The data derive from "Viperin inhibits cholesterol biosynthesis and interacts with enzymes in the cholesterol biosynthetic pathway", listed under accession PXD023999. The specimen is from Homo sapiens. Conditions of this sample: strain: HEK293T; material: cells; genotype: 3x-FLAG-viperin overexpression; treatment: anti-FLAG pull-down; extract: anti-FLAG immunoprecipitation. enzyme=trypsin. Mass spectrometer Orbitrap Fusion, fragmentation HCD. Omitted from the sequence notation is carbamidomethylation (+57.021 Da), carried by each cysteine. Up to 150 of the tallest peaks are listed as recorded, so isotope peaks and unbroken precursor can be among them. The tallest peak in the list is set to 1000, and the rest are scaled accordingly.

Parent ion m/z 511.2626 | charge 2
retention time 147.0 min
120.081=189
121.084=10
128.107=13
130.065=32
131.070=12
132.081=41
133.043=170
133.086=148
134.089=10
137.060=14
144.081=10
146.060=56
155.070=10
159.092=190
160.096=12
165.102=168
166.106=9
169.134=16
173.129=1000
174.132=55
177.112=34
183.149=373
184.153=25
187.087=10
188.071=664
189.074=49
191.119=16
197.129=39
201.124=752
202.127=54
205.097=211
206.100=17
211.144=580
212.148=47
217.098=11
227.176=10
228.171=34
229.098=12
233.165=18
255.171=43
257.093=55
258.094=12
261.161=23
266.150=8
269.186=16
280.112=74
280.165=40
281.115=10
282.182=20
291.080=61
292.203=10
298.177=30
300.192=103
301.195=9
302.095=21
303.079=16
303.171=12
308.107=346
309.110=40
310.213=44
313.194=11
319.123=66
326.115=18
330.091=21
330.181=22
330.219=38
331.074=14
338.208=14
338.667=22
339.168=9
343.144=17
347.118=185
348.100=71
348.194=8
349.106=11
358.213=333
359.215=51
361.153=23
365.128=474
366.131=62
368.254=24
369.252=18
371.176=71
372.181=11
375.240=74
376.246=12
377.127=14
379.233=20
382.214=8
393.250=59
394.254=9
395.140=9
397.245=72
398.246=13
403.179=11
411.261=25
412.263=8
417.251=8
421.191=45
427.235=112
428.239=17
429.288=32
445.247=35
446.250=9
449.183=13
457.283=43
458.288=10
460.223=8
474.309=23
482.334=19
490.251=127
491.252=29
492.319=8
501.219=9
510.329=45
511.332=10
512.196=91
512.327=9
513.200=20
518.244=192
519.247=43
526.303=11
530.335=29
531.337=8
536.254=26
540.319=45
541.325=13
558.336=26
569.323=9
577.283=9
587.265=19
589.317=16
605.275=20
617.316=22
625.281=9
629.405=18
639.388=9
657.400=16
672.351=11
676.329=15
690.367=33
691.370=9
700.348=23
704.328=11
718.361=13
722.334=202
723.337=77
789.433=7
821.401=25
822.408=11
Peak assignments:
  205.097 y1 +W
  365.128 y2 +C
  625.281 y4 +LF
  722.334 y5 +P
  821.401 y6 +V
  201.124 b2 +SL
  300.192 b3 +V
  397.245 b4 +P
  657.400 b6 +LF
  187.087 y1-H2O
  347.118 y2-H2O
  282.182 b3-H2O
  379.233 b4-H2O
  492.319 b5-H2O
  639.388 b6-H2O
  173.129 a2
  369.252 a4
  629.405 a6
  310.213 internal-LVP
  358.213 internal-PLF
  421.191 internal-LFC
  457.283 internal-VPLF
  518.244 internal-PLFC
  120.081 immonium F
  133.043 immonium C(cam)
  159.092 immonium W
  121.084 immonium F isotope
  160.096 immonium W isotope
  174.132 a2 isotope
  202.127 b2 isotope
  206.100 y1 isotope
  301.195 b3 isotope
  359.215 internal-PLF isotope
  366.131 y2 isotope
  398.246 b4 isotope
  458.288 internal-VPLF isotope
  519.247 internal-PLFC isotope
  723.337 y5 isotope
  822.408 y6 isotope
Peptide call: SLVPLFCW (very likely, 95%)
Modifications: only the fixed ones | Elemental formula: C50H72N10O11S | Theoretical neutral mass: 1020.5103 Da | Precursor mass error: +0.4 ppm | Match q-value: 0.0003 | Organism: Homo sapiens | Neutral mass: 1020.511 Da